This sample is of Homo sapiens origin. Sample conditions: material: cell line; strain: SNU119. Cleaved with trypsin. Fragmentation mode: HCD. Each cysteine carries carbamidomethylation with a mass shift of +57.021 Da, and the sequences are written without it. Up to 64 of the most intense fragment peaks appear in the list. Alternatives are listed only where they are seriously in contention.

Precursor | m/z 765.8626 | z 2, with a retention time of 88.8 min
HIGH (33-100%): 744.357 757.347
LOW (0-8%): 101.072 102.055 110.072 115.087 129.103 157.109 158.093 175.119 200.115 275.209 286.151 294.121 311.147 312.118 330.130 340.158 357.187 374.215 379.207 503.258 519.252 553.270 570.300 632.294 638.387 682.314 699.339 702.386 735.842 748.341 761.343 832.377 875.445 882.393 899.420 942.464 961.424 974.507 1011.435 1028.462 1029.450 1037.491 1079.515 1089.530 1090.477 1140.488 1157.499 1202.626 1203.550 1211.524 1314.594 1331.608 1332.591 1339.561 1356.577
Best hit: [Carbamyl]-RQLEEAEEEAQR (prob. 99%)
Theoretical neutral mass: 1529.7070 Da | Precursor error: +2.4 ppm | Backbone bonds with an ion: 10 of 11 | Neutral mass: 1529.711 Da | Stretches of unproven order: A10-Q11
Fragment assignments: {"y_1": 175.119, "y_3": 374.215, "y_4": 503.258, "y_5": 632.294, "y_6": 761.343, "y_7": 832.377, "y_8": 961.424, "y_9": 1090.477, "y_10": 1203.550, "y_11": 1331.608, "b_1": 200.115, "b_4": 570.300, "b_5": 699.339, "b_7": 899.420, "b_8": 1028.462, "b_9": 1157.499, "y_1-H2O": 157.109, "y_1-NH3": 158.093, "y_2-NH3": 286.151, "y_3-NH3": 357.187, "y_11-NH3": 1314.594, "b_2-NH3": 311.147, "b_4-NH3": 553.270, "b_5-NH3": 682.314, "b_7-NH3": 882.393, "b_8-NH3": 1011.435, "b_9-NH3": 1140.488, "b_10-NH3": 1211.524, "b_11-NH3": 1339.561, "p-NH3²⁺": 757.347, "int. EEA-H2O": 312.118, "int. EEA": 330.130, "Q immonium": 101.072, "E immonium": 102.055}